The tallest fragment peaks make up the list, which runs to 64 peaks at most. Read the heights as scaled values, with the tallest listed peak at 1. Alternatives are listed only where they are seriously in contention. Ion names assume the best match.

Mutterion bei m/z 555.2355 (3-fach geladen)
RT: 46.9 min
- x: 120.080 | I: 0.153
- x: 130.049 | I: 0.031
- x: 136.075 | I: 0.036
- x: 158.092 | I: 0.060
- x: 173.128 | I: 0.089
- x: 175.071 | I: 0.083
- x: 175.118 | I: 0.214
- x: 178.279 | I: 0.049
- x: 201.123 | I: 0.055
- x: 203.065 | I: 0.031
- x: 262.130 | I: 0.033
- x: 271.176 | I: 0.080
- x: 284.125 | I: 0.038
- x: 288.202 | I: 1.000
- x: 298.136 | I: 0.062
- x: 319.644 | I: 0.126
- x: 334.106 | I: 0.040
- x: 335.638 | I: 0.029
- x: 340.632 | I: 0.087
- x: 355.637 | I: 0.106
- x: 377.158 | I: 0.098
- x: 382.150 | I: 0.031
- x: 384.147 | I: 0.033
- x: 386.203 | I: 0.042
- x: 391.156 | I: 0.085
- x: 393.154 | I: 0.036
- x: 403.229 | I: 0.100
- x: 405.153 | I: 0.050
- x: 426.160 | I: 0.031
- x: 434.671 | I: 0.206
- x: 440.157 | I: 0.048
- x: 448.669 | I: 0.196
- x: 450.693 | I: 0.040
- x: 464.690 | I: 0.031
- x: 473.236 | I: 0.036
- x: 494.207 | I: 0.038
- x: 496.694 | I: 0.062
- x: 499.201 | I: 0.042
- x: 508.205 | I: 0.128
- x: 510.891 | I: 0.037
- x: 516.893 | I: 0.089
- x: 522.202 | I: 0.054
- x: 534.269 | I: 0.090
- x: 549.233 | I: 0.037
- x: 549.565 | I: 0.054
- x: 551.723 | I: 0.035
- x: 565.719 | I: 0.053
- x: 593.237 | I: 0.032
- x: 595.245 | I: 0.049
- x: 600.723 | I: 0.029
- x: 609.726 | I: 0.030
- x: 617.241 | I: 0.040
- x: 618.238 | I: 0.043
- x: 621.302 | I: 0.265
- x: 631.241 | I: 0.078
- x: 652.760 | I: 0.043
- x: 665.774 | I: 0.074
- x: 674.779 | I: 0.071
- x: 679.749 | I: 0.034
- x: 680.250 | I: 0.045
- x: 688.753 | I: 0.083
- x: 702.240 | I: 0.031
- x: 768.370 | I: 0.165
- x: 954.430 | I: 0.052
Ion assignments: y1 +R at 175.118, y2 +L at 288.202, y3 +D at 403.229, y4 +M at 534.269, y5 +S at 621.302, y6 +F at 768.370, y8 +GE at 954.430, y10++ +QD[+37.9469] at 618.238, y11++ +L at 674.779, y13+++ +SL at 516.893, b2 +DS at 203.065, y1-NH3 at 158.092, y2-NH3 at 271.176, y3-NH3 at 386.203, y10-NH3++ at 609.726, y11-H2O++ at 665.774, b3-H2O at 298.136, a2 at 175.071, parent-H2O+++ at 549.233, parent-NH3+++ at 549.565, internal SL-CO at 173.128, internal SL at 201.123, internal SMD at 334.106, internal LLQD[+37.9469] at 508.205, imm. F at 120.080
Top candidate: DSLLQDGEFSMDLR and a calcium ion in place of two protons (+37.947 Da), position not fixed by the fragments
Estimated confidence: 0.90
Source protein: Profilin-1 (PFN1, P07737)
Residues: 76-89
Taxon: Homo sapiens
Neutral mass: 1662.685 Da

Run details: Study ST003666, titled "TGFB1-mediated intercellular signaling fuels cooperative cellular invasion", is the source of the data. The analysed material came from Homo sapiens. Conditioned media from leader and follower cultures; label-free LC-MS/MS proteomics on Orbitrap Fusion Lumos, searched against human UniProtKB/Swiss-Prot. Protease for the digest: trypsin. Spectra from Thermo Orbitrap Fusion Lumos Tribrid, fragmentation method HCD.